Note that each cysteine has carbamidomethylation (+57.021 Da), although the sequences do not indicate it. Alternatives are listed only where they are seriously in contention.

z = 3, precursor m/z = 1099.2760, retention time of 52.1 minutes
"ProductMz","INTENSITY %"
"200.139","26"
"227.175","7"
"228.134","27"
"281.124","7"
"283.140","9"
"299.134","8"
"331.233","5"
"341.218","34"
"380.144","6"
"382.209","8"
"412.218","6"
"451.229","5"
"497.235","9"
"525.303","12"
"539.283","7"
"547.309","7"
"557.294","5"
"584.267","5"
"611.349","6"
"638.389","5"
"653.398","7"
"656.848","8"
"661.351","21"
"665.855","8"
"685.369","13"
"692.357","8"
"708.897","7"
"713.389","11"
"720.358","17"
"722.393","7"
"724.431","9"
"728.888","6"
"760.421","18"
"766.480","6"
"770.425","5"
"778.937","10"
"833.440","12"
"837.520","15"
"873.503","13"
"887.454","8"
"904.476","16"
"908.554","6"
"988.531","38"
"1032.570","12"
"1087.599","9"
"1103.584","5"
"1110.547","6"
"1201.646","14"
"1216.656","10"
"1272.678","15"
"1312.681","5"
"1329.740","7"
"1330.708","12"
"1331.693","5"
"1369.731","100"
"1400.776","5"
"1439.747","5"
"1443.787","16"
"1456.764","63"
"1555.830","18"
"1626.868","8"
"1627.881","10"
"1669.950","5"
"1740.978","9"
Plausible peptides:
* NLISEYIAKPNSIILAVSPANVDIVNSEALK, 0.99
PTMs: none; Formula: C148H247N37O47; Theoretical neutral mass: 3294.8075 Da; Bond coverage: 23 of 30; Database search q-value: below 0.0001; Protein: dynamin GTPase (CTHT_0059440, G0SER5); Stretches of unproven order: N1-L2, S4-E5, P10-S12, S27-E28, A29-K31
Fragment annotation: y13 = 1369.731 | y14 = 1456.764 | y9 = 988.531 | b3 = 341.218 | b2 = 228.134 | a2 = 200.139 | y6 = 661.351 | y7 = 760.421 | y15 = 1555.830 | b6 = 720.358 | b13 = 1443.787 | b8 = 904.476 | y12 = 1272.678 | y11 = 1201.646 | y13^2 = 685.369 | y8 = 873.503 | b12 = 1330.708 | b7 = 833.440 | b9 = 1032.570 | PNSII internal = 525.303 | b13-H2O^2 = 713.389 | y16 iso1 = 1627.881 | b14^2 = 778.937 | y10 = 1087.599 | PANVD internal = 497.235 | PAN internal = 283.140 | b16 = 1740.978 | y16 = 1626.868 | PANV internal = 382.209 | b8-NH3 = 887.454 | PNS internal = 299.134 | a6 = 692.357 | b12^2 = 665.855 | b12-H2O^2 = 656.848 | LI internal = 227.175 | b5-H2O = 539.283 | PNS-H2O internal = 281.124 | y5 = 547.309 | b13^2 = 722.393 | y14^2 = 728.888 | PNSI internal = 412.218 | SEY internal = 380.144 | b5 = 557.294 | y14-NH3 = 1439.747 | PNSIIL internal = 638.389 | b15 = 1669.950 | b14-NH3^2 = 770.425 | y3 = 331.233 | b12-H2O = 1312.681

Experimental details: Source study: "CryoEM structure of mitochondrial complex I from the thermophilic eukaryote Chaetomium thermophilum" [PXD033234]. Organism(s): Thermochaetoides thermophila. Conditions of this sample: material: purified mitochondrial complex I. Digestion of the proteins employed trypsin. Acquired on Orbitrap Fusion Lumos with HCD.